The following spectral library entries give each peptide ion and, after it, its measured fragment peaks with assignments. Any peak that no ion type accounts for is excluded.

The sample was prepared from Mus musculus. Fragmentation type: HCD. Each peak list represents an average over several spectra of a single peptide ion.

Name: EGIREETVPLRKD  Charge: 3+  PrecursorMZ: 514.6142
- 262.141  3 <y2>
- 314.693  27 <y5 2+>
- 367.246  5 <int PLR>
- 398.288  2 <int LRK>
- 399.194  2 <b7-H2O 2+>
- 401.215  4 <y3-NH3>
- 418.242  4 <y3>
- 438.247  6 <b4-H2O>
- 495.341  12 <int PLRK>
- 531.326  15 <y4>
- 567.290  9 <b5-H2O>
- 585.301  3 <b5>
- 611.352  6 <y5-NH3>
- 628.379  100 <y5>
- 686.348  6 <a6>
- 696.333  10 <b6-H2O>
- 706.898  4 <y12 2+>
- 714.343  19 <b6>
- 727.448  4 <y6>
- 787.396  14 <a7>
- 797.381  26 <b7-H2O>
- 815.392  30 <b7>
- 828.497  2 <y7>
- 886.465  9 <a8>
- 914.459  4 <b8>
Chance of being right: 0.99

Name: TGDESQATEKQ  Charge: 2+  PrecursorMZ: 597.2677
- 84.045  38 <imm E-H2O>
- 84.081  81 <imm K-NH3>
- 101.071  19 <imm Q>
- 102.055  23 <imm E>
- 130.050  46 <y1-NH3>
- 131.082  53 <a2>
- 147.077  75 <y1>
- 159.076  73 <b2>
- 173.056  14 <int GD>
- 216.098  18 <int SQ>
- 217.082  19 <int ES>
- 245.077  33 <int DE>
- 256.093  14 <b3-H2O>
- 258.145  26 <y2-NH3>
- 274.103  100 <b3>
- 275.171  76 <y2>
- 302.098  13 <int GDE>
- 359.192  12 <int TEK>
- 385.136  14 <b4-H2O>
- 386.203  13 <y3-H2O>
- 403.146  16 <b4>
- 404.213  24 <y3>
- 505.263  31 <y4>
- 558.284  11 <y5-H2O>
- 576.299  42 <y5>
- 687.329  19 <y6-NH3>
- 791.389  47 <y7>
- 920.433  19 <y8>
- 1035.463  19 <y9>
- 1092.477  14 <y10>
Chance of being right: 0.99